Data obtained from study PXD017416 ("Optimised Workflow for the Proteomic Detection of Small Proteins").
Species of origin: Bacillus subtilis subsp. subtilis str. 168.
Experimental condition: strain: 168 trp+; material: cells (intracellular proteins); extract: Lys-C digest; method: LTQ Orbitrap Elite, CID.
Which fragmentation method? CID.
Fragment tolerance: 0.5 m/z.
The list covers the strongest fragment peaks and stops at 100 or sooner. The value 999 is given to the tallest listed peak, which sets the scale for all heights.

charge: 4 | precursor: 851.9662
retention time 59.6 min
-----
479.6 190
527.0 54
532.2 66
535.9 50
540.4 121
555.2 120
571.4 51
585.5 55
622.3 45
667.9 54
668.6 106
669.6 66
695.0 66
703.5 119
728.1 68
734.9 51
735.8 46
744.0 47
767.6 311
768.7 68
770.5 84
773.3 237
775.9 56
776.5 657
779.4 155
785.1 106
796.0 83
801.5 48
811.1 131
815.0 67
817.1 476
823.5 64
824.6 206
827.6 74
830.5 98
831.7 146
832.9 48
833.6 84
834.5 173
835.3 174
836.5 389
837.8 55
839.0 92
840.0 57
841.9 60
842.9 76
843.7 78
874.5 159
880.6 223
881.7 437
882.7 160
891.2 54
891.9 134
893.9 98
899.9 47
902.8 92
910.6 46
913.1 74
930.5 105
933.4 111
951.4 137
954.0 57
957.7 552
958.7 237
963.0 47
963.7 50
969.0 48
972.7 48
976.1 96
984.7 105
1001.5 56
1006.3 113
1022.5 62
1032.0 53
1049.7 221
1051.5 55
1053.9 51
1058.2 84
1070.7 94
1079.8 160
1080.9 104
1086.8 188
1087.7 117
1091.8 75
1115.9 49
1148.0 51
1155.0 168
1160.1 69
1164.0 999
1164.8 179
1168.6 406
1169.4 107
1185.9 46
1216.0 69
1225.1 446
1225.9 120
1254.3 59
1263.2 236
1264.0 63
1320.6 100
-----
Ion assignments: 957.7 (y9), 479.6 (y9++), 1070.7 (y10), 1164.0 (y21++), 776.5 (y21+++), 668.6 (b5), 767.6 (b6), 881.7 (b7), 1079.8 (b9), 540.4 (b9++), 902.8 (b16++), 976.1 (b17++), 1168.6 (b20++), 779.4 (b20+++), 1225.1 (b21++), 817.1 (b21+++), 930.5 (b25+++), 703.5 (b18+++ or b12++), 893.9 (y16++ or b16-H2O++), 768.7 (b6 13C), 882.7 (b7 13C), 958.7 (y9 13C), 1080.9 (b9 13C)
Proposed peptides:
1. (+57.02)-RLIDIVNPTPQTVDALM(+15.99)RLDLPSGVDIEIK	likely
2. RLID(+57.02)IVNPTPQTVDALM(+15.99)RLDLPSGVDIEIK	long shot
Same sequence; the site is what is uncertain.
Measured neutral mass: 3403.836 Da